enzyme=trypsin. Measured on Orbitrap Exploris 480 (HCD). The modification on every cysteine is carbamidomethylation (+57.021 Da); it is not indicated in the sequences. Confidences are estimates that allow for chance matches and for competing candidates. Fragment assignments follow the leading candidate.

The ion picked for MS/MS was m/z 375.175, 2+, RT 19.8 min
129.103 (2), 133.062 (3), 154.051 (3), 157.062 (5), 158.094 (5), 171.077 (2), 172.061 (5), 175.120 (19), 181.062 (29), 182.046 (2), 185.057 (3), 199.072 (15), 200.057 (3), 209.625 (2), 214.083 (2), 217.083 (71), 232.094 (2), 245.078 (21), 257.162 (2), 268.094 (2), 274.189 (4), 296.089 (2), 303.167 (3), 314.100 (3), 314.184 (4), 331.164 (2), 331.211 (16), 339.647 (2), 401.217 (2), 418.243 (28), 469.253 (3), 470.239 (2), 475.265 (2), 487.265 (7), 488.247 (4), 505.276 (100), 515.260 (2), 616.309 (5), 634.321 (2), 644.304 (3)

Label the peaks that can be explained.
* 158.094 = y1-NH3
* 175.120 = y1
* 209.625 = y4++
* 214.083 = int(SSG-H2O)
* 217.083 = a2
* 232.094 = int(SSG)
* 245.078 = b2
* 257.162 = y2-NH3
* 274.189 = y2
* 314.100 = b3-H2O
* 314.184 = y3-NH3
* 331.164 = int(SSGV)
* 331.211 = y3
* 401.217 = y4-NH3
* 418.243 = y4
* 487.265 = y5-H2O
* 488.247 = y5-NH3
* 505.276 = y5
* 616.309 = y6-H2O
* 634.321 = y6

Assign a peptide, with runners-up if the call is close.
DESSGVR
Posterior probability: 0.99
Lower-ranked matches: none in contention

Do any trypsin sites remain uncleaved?
There are none.

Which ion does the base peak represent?
The ion y5 accounts for m/z 505.276: the last 5 residues (SSGVR), charge 1+.